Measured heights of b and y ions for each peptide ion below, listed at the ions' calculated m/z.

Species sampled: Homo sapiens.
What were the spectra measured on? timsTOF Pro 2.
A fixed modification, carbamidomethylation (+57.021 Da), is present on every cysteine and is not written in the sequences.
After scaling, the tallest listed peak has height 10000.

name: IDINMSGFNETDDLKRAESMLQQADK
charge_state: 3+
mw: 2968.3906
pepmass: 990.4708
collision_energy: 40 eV
masses: [342.202, 456.245, 587.286, 589.294, 638.819, 759.409, 878.408, 989.481, 992.451, 1046.502, 1068.997, 1120.037, 1120.530, 1148.547, 1192.063, 1257.584, 1314.605, 1371.147, 1632.837]
heights: [9639, 5454, 8184, 9819, 8911, 7637, 7817, 9272, 9639, 8184, 5635, 7271, 5093, 1818, 10000, 4910, 7090, 4546, 8726]
ion: ["b3+", "b4+", "b5+", "y5+", "y11++", "y13++", "b8+", "y17++", "b9+", "y18++", "b19++", "y19++", "y10+", "y20++", "y21++", "y22++", "y23++", "y24++", "y14+"]

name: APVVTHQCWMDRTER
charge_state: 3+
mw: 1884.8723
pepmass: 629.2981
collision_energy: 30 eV
masses: [268.166, 367.234, 405.209, 540.258, 561.310, 641.277, 709.806, 733.399, 760.330, 807.378, 809.864, 859.398, 907.925]
heights: [4883, 9067, 6978, 3140, 4768, 2441, 5581, 3022, 2673, 5815, 10000, 2908, 3838]
ion: ["b3+", "b4+", "y3+", "b9++", "y4+", "y9++", "y10++", "b7+", "y11++", "y6+", "y12++", "y13++", "y14++"]

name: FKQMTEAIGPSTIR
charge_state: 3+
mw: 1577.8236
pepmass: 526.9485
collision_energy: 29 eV
masses: [383.184, 404.229, 476.283, 535.270, 573.336, 630.357, 636.317, 743.441, 765.360, 836.397]
heights: [4197, 1357, 3579, 3210, 8394, 10000, 1605, 1357, 2839, 2469]
ion: ["b6++", "b3+", "y4+", "b4+", "y5+", "y6+", "b5+", "y7+", "b6+", "b7+"]

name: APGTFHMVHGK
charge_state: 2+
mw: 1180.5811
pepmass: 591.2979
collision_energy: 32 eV
masses: [341.193, 440.262, 571.302, 708.361, 742.334, 841.403, 855.429, 956.477, 978.461, 1013.499]
heights: [3438, 9844, 6094, 2188, 1875, 1562, 7500, 9531, 3281, 10000]
ion: ["y3+", "y4+", "y5+", "y6+", "b7+", "b8+", "y7+", "y8+", "b9+", "y9+"]

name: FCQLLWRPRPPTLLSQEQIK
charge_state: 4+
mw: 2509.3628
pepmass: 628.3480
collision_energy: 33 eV
masses: [502.760, 517.298, 549.249, 627.359, 629.337, 645.357, 732.389, 833.456, 845.473, 889.998, 958.557, 981.568, 1253.710]
heights: [3333, 10000, 8076, 5386, 3462, 5898, 3076, 6152, 3589, 1666, 1282, 1282, 2693]
ion: ["b7++", "y4+", "b4+", "y11++", "b9++", "y5+", "y6+", "b13++", "y7+", "b14++", "y8+", "y16++", "y11+"]

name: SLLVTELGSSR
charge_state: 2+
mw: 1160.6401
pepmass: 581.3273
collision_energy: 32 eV
masses: [201.123, 314.207, 349.183, 406.204, 413.276, 519.289, 643.366, 648.331, 749.379, 848.447, 961.531]
heights: [4707, 10000, 719, 4575, 1372, 5557, 2810, 3921, 4968, 2418, 2744]
ion: ["b2+", "b3+", "y3+", "y4+", "b4+", "y5+", "b6+", "y6+", "y7+", "y8+", "y9+"]